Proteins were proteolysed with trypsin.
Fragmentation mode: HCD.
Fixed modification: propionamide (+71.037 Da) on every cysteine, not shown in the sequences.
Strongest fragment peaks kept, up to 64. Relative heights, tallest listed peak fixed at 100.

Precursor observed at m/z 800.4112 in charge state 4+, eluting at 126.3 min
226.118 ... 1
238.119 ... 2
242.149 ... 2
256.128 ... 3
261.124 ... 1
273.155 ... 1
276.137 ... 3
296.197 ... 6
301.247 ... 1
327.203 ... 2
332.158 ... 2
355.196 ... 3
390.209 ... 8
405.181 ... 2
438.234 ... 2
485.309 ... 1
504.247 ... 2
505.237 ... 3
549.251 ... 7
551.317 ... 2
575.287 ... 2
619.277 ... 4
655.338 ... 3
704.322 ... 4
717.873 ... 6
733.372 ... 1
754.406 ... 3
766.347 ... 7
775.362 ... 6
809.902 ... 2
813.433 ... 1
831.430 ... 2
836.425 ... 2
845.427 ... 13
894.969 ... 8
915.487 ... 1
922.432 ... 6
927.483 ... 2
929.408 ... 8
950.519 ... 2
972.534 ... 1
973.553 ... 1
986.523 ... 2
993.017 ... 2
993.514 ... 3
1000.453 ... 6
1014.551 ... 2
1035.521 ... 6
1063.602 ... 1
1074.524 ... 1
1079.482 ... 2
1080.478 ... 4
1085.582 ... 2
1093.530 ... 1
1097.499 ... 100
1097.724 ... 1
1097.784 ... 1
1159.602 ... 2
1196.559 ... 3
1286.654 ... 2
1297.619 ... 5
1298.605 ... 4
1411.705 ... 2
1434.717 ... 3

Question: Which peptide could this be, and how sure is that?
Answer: {"M(ox)KEVAEAFLGKDVPSAVITVPAYFNDSQR": "99%"}

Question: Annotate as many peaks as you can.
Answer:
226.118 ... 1 n/a
238.119 ... 2 internal PSA-18
242.149 ... 2 n/a
256.128 ... 3 internal PSA
261.124 ... 1 n/a
273.155 ... 1 n/a
276.137 ... 3 b(2)
296.197 ... 6 n/a
301.247 ... 1 n/a
327.203 ... 2 n/a
332.158 ... 2 internal PAY
355.196 ... 3 internal VPSA
390.209 ... 8 y(3)
405.181 ... 2 b(3)
438.234 ... 2 n/a
485.309 ... 1 n/a
504.247 ... 2 b(4)
505.237 ... 3 y(4)
549.251 ... 7 y(9)^2
551.317 ... 2 n/a
575.287 ... 2 b(5)
619.277 ... 4 y(5)
655.338 ... 3 n/a
704.322 ... 4 b(6)
717.873 ... 6 b(13)^2
733.372 ... 1 n/a
754.406 ... 3 n/a
766.347 ... 7 y(6)
775.362 ... 6 b(7)
809.902 ... 2 b(15)^2
813.433 ... 1 n/a
831.430 ... 2 n/a
836.425 ... 2 b(16)-18^2
845.427 ... 13 b(16)^2
894.969 ... 8 b(17)^2
915.487 ... 1 n/a
922.432 ... 6 b(8)
927.483 ... 2 n/a
929.408 ... 8 y(7)
950.519 ... 2 n/a
972.534 ... 1 n/a
973.553 ... 1 n/a
986.523 ... 2 n/a
993.017 ... 2 b(19)-18^2
993.514 ... 3 b(19)-17^2
1000.453 ... 6 y(8)
1014.551 ... 2 n/a
1035.521 ... 6 b(9)
1063.602 ... 1 n/a
1074.524 ... 1 b(10)-18
1079.482 ... 2 y(9)-18
1080.478 ... 4 y(9)-17
1085.582 ... 2 n/a
1093.530 ... 1 n/a
1097.499 ... 100 y(9)
1097.724 ... 1 n/a
1097.784 ... 1 n/a
1159.602 ... 2 n/a
1196.559 ... 3 y(10)
1286.654 ... 2 n/a
1297.619 ... 5 y(11)
1298.605 ... 4 n/a
1411.705 ... 2 n/a
1434.717 ... 3 b(13)

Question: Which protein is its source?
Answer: Heat shock protein 70 (PANT1444_LOCUS8552, A0A7S0HJD5, Phaeocystis antarctica), residues 76 to 104.

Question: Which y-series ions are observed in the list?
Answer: y3, y4, y5, y6, y7, y8, y9, y10 and y11.

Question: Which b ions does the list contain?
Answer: b2, b3, b4, b5, b6, b7, b8, b9, b13, b15, b16 and b17.